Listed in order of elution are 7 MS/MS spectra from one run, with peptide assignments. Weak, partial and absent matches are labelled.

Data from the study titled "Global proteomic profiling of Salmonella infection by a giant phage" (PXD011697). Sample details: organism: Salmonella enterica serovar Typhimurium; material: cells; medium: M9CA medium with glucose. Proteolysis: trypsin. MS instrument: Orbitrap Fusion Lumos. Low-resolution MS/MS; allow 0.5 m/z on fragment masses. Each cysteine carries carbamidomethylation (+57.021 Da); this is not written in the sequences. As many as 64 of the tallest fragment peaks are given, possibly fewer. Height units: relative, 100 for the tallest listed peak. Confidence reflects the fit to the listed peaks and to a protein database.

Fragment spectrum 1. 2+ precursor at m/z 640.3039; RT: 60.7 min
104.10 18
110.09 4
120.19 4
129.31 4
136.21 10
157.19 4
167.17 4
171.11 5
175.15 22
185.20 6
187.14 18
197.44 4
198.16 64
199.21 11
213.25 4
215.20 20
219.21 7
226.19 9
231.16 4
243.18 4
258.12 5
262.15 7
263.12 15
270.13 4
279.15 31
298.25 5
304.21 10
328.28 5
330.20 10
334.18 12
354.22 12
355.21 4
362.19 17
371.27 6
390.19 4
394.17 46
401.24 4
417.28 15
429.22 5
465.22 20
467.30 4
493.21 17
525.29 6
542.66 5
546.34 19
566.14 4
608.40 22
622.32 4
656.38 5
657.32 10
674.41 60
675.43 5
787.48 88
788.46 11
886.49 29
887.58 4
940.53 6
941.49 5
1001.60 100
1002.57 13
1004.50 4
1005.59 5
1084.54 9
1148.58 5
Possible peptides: {"MM(+15.99)DVIQEIER": "75%", "M(+15.99)MDVIQEIER": "20%"}
Peak annotations for the leading candidate:
y1-H2O: 157.19
y1: 175.15
b2-NH3: 262.15
b2: 279.15
y2: 304.21
b3: 394.17
y3: 417.28
a4: 465.22
b4: 493.21
y4: 546.34
y5-H2O: 656.38
y5-NH3: 657.32
y5: 674.41
y5 iso1: 675.43
y6: 787.48
y6 iso1: 788.46
y7: 886.49
y7 iso1: 887.58
y8: 1001.60
y8 iso1: 1002.57
y9: 1148.58

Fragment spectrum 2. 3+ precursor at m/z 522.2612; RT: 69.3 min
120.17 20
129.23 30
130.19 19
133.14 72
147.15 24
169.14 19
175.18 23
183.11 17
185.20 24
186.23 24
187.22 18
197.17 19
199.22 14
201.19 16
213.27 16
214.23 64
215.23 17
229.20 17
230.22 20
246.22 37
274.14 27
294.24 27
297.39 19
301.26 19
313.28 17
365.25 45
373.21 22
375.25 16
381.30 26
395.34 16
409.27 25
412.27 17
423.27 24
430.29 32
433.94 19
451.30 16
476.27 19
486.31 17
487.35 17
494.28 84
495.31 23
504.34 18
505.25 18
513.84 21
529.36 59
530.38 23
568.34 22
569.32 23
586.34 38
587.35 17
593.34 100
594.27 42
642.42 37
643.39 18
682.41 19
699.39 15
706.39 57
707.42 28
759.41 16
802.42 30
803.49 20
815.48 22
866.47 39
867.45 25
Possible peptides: {"VNVGDTLCIVEAM(+15.99)K": "99%"}
Peak annotations:
y1-H2O: 129.23
y1: 147.15
y3++: 183.11
b2-NH3: 197.17
b2: 214.23
y2: 294.24
y5++: 297.39
b3: 313.28
y3: 365.25
b8++: 430.29
y7++: 433.94
y4-H2O: 476.27
y4: 494.28
y4 iso1: 495.31
b6-H2O: 568.34
b6-NH3: 569.32
b6: 586.34
b6 iso1: 587.35
y5: 593.34
y5 iso1: 594.27
b7: 699.39
y6: 706.39
y6 iso1: 707.42
y7: 866.47
y7 iso1: 867.45

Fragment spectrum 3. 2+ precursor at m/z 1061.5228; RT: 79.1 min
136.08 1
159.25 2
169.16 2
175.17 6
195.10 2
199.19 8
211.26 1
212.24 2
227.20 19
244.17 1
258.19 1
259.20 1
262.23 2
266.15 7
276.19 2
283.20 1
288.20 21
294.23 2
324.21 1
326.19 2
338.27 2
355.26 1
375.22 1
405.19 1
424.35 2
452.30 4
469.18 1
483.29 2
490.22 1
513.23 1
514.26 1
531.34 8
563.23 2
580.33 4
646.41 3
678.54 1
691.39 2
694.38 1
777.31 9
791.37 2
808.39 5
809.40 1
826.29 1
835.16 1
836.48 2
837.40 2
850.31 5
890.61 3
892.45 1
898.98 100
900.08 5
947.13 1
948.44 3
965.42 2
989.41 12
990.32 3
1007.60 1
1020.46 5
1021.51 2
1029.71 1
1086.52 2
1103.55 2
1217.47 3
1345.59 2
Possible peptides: {"LLVPPAWQNNPDMDQDLR": "99%"}
Peak annotations:
y1: 175.17
a2: 199.19
b2: 227.20
y2: 288.20
y4: 531.34
y5: 646.41
y6: 777.31
y14++: 850.31
y15++: 898.98
y16++: 948.44
y8: 989.41
y8 iso1: 990.32
y9: 1103.55
y10: 1217.47

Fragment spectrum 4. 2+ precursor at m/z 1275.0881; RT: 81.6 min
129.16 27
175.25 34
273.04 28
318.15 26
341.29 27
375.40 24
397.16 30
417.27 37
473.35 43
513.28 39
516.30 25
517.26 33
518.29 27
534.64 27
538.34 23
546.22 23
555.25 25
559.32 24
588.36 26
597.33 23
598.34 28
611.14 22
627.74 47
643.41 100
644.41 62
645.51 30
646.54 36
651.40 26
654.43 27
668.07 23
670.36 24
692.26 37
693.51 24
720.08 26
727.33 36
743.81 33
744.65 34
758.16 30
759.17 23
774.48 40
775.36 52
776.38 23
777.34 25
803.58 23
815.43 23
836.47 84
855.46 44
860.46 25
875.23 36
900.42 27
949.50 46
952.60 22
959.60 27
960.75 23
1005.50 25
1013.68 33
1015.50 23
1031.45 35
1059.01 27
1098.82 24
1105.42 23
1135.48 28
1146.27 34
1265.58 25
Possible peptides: {"YPDSTYQPNANYWLGQLNYNK": "90%"}
Peak annotations:
y1-H2O: 129.16
y4: 538.34
b5-H2O: 546.22
y5: 651.40
b6: 727.33
y7: 836.47
b7: 855.46
y8: 949.50
b8: 952.60
y9: 1135.48

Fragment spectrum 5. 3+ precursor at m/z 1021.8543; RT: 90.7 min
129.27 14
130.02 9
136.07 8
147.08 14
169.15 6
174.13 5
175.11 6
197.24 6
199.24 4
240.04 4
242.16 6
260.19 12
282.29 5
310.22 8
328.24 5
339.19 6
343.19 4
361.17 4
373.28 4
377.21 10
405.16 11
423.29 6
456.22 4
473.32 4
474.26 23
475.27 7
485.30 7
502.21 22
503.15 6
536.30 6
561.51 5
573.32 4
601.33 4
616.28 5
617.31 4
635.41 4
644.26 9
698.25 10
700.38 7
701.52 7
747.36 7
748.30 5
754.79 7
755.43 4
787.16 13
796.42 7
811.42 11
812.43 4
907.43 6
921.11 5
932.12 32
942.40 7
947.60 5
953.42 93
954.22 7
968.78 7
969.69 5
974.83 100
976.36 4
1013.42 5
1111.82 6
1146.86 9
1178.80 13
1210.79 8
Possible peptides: {"AAPPSGYPVLYM(+15.99)LDGNAVM(+15.99)DRLPETLLK": "90%"}
Peak annotations:
Imm-Y: 136.07
y1: 147.08
b3: 240.04
y2-H2O: 242.16
y2: 260.19
y3: 373.28
y4-H2O: 456.22
y4: 474.26
y4 iso1: 475.27
y8++: 485.30
b7: 644.26
y6: 700.38
y14++: 787.16
y7-NH3: 796.42
b10: 953.42
y17++ or y26+++: 974.83
y21++: 1210.79

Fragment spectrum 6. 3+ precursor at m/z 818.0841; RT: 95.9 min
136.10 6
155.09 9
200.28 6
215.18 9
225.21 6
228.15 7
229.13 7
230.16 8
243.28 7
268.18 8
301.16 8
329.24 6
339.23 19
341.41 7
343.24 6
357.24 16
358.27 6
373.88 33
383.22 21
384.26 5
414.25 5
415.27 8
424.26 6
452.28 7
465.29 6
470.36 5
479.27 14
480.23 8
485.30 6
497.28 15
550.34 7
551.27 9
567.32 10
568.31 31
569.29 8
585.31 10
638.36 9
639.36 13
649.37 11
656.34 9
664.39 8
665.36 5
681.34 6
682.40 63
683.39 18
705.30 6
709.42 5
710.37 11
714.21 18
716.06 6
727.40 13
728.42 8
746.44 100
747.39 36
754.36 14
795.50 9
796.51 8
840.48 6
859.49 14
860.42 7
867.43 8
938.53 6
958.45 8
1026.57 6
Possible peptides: {"ELNLDAAIDAPGLDNALPGLGGM(+15.99)AK": "99%"}
Peak annotations:
a2: 215.18
b2-H2O: 225.21
b2: 243.28
a3: 329.24
b3-H2O: 339.23
b3: 357.24
y8++: 373.88
b4-H2O: 452.28
b4: 470.36
y5: 479.27
b5-H2O: 567.32
b5-NH3: 568.31
b5-NH3 iso1: 569.29
b5: 585.31
b6-H2O or b13-H2O++: 638.36
b6-NH3: 639.36
y7: 649.37
b6: 656.34
b7-H2O: 709.42
b7-NH3: 710.37
y15++: 714.21
b7: 727.40
y8: 746.44
y8 iso1: 747.39
b8: 840.48
y9: 859.49
y9 iso1: 860.42
b9-NH3: 938.53

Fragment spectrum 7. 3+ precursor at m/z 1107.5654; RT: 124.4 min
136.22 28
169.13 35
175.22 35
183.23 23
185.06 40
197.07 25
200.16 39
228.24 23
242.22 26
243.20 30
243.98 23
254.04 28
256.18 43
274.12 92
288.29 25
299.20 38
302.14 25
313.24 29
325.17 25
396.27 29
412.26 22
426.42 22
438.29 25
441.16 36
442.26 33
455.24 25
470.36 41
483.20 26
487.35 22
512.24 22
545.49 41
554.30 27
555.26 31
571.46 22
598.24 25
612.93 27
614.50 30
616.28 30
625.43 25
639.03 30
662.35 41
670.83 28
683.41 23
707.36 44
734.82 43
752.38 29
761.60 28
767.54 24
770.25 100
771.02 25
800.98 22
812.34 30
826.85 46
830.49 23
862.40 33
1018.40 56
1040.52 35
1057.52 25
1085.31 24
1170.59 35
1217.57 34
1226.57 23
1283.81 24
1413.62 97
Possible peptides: {"QVDDLEELDIGIQAIAAIPVGAAGEGIGESDVR": "35%", "QVDDLEELDIGIQALAAIPVGAAGEGIGESDVR": "35%", "QVDDLEELDLGIQAIAAIPVGAAGEGIGESDVR": "15%"}
Peak annotations for the leading candidate:
y1: 175.22
a2: 200.16
b2: 228.24
y2-H2O: 256.18
y2: 274.12
b3-H2O: 325.17
b4-NH3: 441.16
y11++: 545.49
b5-NH3: 554.30
b5: 571.46
y6: 662.35
b12++: 670.83
b6-NH3: 683.41
y15++: 707.36
b7-NH3: 812.34
b16++: 862.40
y10: 1018.40
b9: 1057.52
b10: 1170.59
y13: 1217.57
y15: 1413.62